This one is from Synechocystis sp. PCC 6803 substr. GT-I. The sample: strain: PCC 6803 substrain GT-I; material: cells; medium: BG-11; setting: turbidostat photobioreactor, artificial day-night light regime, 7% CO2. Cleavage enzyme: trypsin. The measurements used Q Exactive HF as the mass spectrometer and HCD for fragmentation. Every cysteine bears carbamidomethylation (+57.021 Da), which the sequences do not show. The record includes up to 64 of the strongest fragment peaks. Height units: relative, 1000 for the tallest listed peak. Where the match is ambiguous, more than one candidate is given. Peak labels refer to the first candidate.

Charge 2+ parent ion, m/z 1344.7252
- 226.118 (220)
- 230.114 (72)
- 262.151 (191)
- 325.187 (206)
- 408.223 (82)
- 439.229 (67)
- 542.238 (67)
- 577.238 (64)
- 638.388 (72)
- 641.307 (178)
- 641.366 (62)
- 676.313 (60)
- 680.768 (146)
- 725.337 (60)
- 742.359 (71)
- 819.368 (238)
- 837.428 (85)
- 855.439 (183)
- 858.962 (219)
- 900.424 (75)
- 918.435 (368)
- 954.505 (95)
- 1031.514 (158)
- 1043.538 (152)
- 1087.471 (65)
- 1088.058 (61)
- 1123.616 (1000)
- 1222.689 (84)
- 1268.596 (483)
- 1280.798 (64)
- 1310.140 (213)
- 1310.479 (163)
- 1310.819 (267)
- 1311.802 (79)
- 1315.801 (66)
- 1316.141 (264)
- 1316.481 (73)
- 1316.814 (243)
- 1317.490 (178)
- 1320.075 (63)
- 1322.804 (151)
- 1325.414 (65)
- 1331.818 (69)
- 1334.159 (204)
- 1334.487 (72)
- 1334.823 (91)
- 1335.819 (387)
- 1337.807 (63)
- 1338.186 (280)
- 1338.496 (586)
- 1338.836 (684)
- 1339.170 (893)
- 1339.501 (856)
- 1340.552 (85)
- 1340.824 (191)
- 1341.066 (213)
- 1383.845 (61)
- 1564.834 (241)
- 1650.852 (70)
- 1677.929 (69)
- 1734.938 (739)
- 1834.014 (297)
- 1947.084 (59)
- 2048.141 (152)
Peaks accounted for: 641.366 -> y5, 1123.616 -> y10, 1222.689 -> y11 +V, 1564.834 -> y14 +NDL, 1677.929 -> y15 +I, 1734.938 -> y16 +G, 1834.014 -> y17 +V, 1947.084 -> y18 +L, 2048.141 -> y19 +T, 542.238 -> b5, 641.307 -> b6 +V, 742.359 -> b7 +T, 855.439 -> b8 +L, 954.505 -> b9 +V, 858.962 -> y16-H2O++, 725.337 -> b7-NH3, 837.428 -> b8-H2O, 325.187 -> int(PQV), 439.229 -> int(NPQV), 638.388 -> int(PQVTLV)
Proposed sequence: MANPQVTLVGINDLVPASNLAYLFK
Match confidence: probable
Modified residues: none
Bonds covered: 10 of 24
Protein: Glyceraldehyde-3-phosphate dehydrogenase 1 (gap1, P49433)
Residues: 21-45